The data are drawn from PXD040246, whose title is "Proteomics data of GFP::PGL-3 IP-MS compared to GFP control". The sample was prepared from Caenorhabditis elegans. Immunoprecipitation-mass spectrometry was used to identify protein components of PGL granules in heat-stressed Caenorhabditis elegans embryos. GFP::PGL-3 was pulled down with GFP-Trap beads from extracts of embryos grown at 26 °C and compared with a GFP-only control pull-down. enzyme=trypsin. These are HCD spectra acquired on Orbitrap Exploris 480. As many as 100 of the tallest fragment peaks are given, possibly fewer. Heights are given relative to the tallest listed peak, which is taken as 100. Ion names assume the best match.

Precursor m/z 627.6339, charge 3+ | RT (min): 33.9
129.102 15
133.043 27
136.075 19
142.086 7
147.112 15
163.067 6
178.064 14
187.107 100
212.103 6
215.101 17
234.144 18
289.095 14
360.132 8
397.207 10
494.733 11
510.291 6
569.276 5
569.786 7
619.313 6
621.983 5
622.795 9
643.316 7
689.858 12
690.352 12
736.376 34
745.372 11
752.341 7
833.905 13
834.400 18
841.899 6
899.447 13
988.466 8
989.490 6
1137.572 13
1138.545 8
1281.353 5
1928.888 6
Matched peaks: 147.11 -> y1+ +K, 234.14 -> y2+ +S, 397.21 -> y3+ +Y, 510.29 -> y4+ +I, 736.38 -> y6+ +PE, 899.45 -> y7+ +Y, 1137.57 -> y9+ +TH, 569.28 -> y9++, 689.86 -> y12++ +AAV, 833.91 -> y14++ +C[+57.0215]Q, 215.10 -> b2+ +DV, 129.10 -> y1-H2O+, 745.37 -> y13-NH3++, 187.11 -> a2+, 289.10 -> int(C[+57.0215]Q), 360.13 -> int(C[+57.0215]QA), 133.04 -> immonium C(cam), 136.08 -> immonium Y, 834.40 -> y14++ M+1
Peptide matches:
#1 DVC[+57.0215]QAAVTHYPEIYSK [0.99]
Elemental formula: C83H125N21O27S; Calculated monoisotopic mass: 1879.8774 Da; Bonds covered: 9 of 15; Measured neutral mass: 1879.880 Da